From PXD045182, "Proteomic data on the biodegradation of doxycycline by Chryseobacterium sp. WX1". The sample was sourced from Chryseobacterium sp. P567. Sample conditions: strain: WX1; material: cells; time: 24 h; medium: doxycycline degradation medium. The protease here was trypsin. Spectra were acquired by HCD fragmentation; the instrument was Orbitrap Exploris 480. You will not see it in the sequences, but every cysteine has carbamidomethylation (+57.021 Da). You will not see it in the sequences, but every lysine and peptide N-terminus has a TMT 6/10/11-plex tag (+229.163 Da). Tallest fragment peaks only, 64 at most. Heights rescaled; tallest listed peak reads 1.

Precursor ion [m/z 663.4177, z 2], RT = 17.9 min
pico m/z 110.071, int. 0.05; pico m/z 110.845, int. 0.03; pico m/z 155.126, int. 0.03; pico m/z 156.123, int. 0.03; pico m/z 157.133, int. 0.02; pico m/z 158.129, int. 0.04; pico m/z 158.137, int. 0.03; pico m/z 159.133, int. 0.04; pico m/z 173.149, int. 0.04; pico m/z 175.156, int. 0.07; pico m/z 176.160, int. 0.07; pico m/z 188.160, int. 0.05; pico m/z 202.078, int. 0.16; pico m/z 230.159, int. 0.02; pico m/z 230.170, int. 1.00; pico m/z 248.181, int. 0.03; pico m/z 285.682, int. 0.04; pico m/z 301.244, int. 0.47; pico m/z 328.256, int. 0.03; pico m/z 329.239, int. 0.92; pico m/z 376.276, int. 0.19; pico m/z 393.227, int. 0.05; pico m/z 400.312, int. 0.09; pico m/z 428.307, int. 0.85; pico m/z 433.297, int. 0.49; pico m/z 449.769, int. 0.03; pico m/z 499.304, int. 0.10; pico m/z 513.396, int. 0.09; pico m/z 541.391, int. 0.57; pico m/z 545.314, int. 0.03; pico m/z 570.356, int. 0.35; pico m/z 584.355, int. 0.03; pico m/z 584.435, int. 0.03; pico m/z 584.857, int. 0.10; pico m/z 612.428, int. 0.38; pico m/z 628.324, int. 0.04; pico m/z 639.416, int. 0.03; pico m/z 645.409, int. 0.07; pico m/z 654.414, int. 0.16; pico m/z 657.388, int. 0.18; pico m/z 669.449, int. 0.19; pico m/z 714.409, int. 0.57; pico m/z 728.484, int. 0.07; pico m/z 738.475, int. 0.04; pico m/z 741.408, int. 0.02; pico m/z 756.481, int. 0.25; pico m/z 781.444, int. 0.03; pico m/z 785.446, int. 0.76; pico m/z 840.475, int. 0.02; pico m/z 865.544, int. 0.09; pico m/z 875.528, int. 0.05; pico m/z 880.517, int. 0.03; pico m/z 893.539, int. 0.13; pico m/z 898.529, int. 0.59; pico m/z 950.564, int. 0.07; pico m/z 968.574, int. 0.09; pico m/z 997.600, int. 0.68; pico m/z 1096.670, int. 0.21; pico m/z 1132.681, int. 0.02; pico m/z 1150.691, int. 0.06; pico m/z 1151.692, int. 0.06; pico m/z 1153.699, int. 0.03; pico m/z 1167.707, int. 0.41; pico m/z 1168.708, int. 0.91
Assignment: VVIAGSHGK (99%)
Calculated monoisotopic mass: 1324.8233 Da | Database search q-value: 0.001 | Order not shown by the fragments: none
Marked peaks:
  376.276 y1
  433.297 y2
  570.356 y3
  657.388 y4
  714.409 y5
  785.446 y6
  393.227 y6^2
  898.529 y7
  449.769 y7^2
  997.600 y8
  499.304 y8^2
  329.239 b1
  428.307 b2
  541.391 b3
  612.428 b4
  669.449 b5
  756.481 b6
  893.539 b7
  950.564 b8
  880.517 y7-18
  738.475 b6-18
  875.528 b7-18
  301.244 a1
  400.312 a2
  513.396 a3
  584.435 a4
  728.484 a6
  865.544 a7
  654.414 parent-18^2
  110.071 imm(H)
  230.170 whole tag